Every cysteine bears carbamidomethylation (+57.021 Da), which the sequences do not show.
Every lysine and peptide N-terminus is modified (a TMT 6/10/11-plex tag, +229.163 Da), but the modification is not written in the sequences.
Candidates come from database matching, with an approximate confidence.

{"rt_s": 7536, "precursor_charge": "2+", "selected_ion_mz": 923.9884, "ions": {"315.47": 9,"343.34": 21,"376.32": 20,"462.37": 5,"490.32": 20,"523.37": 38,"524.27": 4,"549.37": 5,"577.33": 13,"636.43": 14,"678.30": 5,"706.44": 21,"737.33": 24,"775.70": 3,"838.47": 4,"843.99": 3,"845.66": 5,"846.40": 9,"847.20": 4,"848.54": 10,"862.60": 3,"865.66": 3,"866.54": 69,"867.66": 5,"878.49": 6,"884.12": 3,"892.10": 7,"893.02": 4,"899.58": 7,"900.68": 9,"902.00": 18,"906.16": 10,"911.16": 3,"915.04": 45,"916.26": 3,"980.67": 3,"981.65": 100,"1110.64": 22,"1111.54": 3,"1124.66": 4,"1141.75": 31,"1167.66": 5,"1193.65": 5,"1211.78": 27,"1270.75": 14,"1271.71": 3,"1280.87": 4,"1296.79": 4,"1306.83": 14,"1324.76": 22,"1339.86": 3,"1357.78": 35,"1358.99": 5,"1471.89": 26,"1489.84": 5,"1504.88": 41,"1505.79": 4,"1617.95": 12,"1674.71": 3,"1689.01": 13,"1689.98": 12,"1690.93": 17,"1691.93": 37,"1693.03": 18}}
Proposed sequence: LFSECDETIFK (very high)
Mods: only the fixed ones
Molecular formula: C78[13C]8H133N15[15N]2O25S
Monoisotopic mass: 1845.9588 Da
Intensity explained: 73%
Backbone bonds with an ion: 9 of 10
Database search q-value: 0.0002
Protein: Coiled-coil domain-containing protein 22 homolog (PAPYR_5025, A0ABQ8UIC3)
Protein's organism: Paratrimastix pyriformis
Order taken from the database: D6-E7
Ions assigned: y1+ = 376.32; y2+ = 523.37; y3+ = 636.43; y4+ = 737.33; y6+ = 981.65; y7+ = 1141.75; y8+ = 1270.75; y9+ = 1357.78; y10+ = 1504.88; b1+ = 343.34; b2+ = 490.32; b3+ = 577.33; b4+ = 706.44; b7+ = 1110.64; b8+ = 1211.78; b9+ = 1324.76; b10+ = 1471.89; y7-NH3+ = 1124.66; y9-H2O+ = 1339.86; b8-H2O+ = 1193.65; b9-H2O+ = 1306.83; a1+ = 315.47; a2+ = 462.37; a3+ = 549.37; a5+ = 838.47; a9+ = 1296.79; b5-H2O+ or y5-H2O+ = 848.54; y5+ or b5+ = 866.54; prec-H2O++ = 915.04; y2+ M+1 = 524.27; b7+ M+1 = 1111.54; y8+ M+1 = 1271.71; y10+ M+1 = 1505.79

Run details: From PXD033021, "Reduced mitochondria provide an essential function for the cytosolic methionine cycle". Material from Paratrimastix pyriformis was analysed. Conditions of this sample: material: cells; tmt channels: differential centrifugation subcellular fractions (LOPIT). The digestion used trypsin. MS2 spectra: CID, acquired on Orbitrap Fusion. Fragments were measured at unit resolution, so match them within 0.5 m/z.